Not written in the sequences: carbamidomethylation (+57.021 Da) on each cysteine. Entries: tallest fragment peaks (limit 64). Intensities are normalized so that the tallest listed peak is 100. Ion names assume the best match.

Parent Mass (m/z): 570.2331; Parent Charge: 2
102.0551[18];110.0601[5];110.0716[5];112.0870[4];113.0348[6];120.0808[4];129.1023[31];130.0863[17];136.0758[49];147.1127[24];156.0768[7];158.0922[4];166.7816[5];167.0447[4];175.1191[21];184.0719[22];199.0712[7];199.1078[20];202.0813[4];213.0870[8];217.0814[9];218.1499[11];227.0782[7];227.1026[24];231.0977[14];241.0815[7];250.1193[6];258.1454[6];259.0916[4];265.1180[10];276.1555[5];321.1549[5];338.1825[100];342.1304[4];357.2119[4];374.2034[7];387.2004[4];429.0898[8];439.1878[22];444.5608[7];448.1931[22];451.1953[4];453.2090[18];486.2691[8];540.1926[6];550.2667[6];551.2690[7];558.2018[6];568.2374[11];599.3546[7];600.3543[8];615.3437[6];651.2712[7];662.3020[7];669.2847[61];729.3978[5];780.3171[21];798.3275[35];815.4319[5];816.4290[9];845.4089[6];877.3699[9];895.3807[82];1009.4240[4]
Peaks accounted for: y1 +R (175.1191), y2 +Y (338.1825), y3 +D (453.2090), y4 +D (568.2374), y5 +T (669.2847), y6 +E (798.3275), y7 +P (895.3807), y7²⁺ (448.1931), y8 +N (1009.4240), y1-NH3 (158.0922), y2-NH3 (321.1549), y5-H2O (651.2712), y6-H2O (780.3171), y7-H2O (877.3699), y7-H2O²⁺ (439.1878), b2-H2O (227.0782), TD-H2O internal (199.0712), PE-CO internal (199.1078), ET-H2O internal (213.0870), TD internal (217.0814), PE internal (227.1026), ET internal (231.0977), PETDD internal (558.2018), E immonium (102.0551), R-NH3 immonium (112.0870), Y immonium (136.0758)
ID: [+43.0058]-SNPETDDYR
Match confidence: almost certain, 99%
Monoisotopic mass: 1138.4527 Da; Matched intensity: 66%; Source protein: Sec1 family domain-containing protein 1 (SCFD1, Q8WVM8); Protein positions: 559-567; Neutral mass: 1138.452 Da; Order not fixed by the main ion series: none

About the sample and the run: Sample source (organism): Homo sapiens. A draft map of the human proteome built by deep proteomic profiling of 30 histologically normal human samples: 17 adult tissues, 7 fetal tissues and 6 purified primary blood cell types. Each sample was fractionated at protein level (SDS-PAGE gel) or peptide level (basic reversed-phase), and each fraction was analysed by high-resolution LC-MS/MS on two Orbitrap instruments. The sample: clinical group: histologically normal; time: adult; material: adrenal gland; extract: basic reversed-phase peptide fractionation; method: basic reversed-phase fractionation, LTQ Orbitrap Velos; fraction: 24. The protease used was trypsin. How were the ions fragmented? By HCD.